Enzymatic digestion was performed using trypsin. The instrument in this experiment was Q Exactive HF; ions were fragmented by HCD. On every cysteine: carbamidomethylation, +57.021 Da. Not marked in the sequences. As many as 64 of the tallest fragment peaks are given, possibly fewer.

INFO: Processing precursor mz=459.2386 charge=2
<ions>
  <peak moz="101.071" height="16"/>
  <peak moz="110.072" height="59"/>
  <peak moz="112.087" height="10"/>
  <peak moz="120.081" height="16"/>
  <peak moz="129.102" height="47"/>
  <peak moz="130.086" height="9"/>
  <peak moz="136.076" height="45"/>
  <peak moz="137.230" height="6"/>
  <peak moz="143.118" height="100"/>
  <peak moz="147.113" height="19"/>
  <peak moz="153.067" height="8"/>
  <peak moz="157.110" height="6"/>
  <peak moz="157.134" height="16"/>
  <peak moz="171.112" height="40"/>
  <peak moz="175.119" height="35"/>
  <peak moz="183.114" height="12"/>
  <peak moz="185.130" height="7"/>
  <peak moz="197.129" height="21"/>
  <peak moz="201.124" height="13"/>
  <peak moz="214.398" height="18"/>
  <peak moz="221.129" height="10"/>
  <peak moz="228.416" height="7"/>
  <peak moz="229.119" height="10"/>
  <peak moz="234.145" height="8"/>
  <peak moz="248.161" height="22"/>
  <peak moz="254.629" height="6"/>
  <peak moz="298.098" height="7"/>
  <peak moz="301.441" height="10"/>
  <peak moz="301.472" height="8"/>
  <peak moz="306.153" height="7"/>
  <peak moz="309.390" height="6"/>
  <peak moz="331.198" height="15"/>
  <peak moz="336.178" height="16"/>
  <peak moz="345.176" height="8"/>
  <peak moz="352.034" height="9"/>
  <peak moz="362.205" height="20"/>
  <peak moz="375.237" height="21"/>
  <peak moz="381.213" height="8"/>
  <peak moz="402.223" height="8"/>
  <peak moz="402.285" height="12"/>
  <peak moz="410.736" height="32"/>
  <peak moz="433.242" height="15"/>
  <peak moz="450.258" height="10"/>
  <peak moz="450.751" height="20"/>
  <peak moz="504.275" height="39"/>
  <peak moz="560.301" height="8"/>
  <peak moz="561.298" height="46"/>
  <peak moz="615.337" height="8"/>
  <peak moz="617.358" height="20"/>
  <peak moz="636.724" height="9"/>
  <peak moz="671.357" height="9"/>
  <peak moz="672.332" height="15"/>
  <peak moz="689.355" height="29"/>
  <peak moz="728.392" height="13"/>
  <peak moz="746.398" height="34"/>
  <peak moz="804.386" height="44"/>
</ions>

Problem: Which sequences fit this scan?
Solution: LDQGESLR
Posterior probability: 0.99

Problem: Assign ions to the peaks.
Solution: 561.298 y5, 804.386 y7, 504.275 y4, 175.119 y1, 689.355 y6, 375.237 y3, 336.178 y6-H2O(2+), 101.071 imm(Q), 672.332 y6-NH3, 201.124 a2, 112.087 imm(R-NH3), 229.119 b2, 671.357 y6-H2O, 345.176 y6(2+), 157.110 y1-H2O

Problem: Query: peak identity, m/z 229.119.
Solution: The signal at m/z 229.119 is annotated b2: the first 2 residues (LD), charge 1+.

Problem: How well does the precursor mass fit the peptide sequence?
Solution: theoretical_mz=459.2380; error=+1.3 ppm.

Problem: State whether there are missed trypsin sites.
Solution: No missed sites.